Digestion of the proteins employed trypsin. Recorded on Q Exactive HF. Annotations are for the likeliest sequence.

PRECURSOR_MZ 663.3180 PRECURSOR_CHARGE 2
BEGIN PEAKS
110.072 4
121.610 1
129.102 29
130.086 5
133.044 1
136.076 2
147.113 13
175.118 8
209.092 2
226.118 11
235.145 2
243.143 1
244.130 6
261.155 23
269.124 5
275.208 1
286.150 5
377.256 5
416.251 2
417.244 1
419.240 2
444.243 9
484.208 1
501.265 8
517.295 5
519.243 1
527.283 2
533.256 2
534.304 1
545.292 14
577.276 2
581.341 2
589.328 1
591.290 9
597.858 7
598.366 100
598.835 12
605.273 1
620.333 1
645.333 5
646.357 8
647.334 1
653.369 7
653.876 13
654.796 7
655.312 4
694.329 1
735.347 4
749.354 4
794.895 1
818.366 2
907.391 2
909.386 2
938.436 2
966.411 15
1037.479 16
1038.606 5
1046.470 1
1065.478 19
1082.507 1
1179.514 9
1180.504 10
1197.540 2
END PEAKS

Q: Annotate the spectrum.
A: [(129.10, "y1-H2O+"), (130.09, "y1-NH3+"), (133.04, "imm. C(cam)"), (136.08, "imm. Y"), (147.11, "y1+"), (235.15, "a2+"), (243.14, "y2-H2O+"), (244.13, "y2-NH3+"), (261.16, "y2+"), (417.24, "y4+"), (419.24, "b3+"), (577.28, "y5+"), (591.29, "b5+"), (605.27, "y11-NH3++"), (735.35, "y7+"), (749.35, "b7+"), (907.39, "y9+"), (909.39, "b8+"), (966.41, "b9+"), (1037.48, "a10+"), (1046.47, "y10-NH3+"), (1065.48, "b10+"), (1179.51, "b11+")]

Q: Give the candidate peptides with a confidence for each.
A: VYRGDGTC[Carbamidomethyl]GVNK
Probability: 99%

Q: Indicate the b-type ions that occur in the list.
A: b3, b5, b7, b8, b9, b10 and b11.

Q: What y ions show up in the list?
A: y1, y2, y4, y5, y7 and y9.

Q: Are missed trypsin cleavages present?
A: 1; cleavage was missed after R3.

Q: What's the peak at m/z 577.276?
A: For m/z 577.276, the assignment is y5+: the last 5 residues (CGVNK), charge 1+.